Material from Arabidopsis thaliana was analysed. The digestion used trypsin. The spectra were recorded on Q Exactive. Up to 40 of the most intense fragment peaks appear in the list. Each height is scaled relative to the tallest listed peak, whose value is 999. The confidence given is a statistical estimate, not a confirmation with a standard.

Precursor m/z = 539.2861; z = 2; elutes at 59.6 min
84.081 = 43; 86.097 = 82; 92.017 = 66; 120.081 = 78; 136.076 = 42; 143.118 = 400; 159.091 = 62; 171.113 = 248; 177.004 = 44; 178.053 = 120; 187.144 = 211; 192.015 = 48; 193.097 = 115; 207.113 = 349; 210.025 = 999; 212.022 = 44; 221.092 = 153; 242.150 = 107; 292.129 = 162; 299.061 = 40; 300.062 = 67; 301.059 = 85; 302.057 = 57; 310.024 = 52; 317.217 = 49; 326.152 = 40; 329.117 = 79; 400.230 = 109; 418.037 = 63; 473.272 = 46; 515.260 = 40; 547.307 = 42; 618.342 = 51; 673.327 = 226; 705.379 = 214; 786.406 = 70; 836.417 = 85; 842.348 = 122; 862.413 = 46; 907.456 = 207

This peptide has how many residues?
The peptide is 11 residues long.

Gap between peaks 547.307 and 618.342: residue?
The two peaks differ by 71.035; this matches alanine (A), residue mass 71.037.

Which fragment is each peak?
y3 +GLK	317.22
y5 +TE	547.31
y6 +A	618.34
y7 +S	705.38
y8 +M	836.42
y9 +A	907.46
b2 +AV	171.11
b3 +A	242.15
a2	143.12
K-NH3 immonium	84.08
L/I immonium	86.10

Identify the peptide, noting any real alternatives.
#1 AVAMSATEGLK - 99%
Probably co-isolated: GYALGTDAPGR [z=2] - b2 221.09, b3 292.13, y4 400.23, y5 515.26, y7 673.33, y8 786.41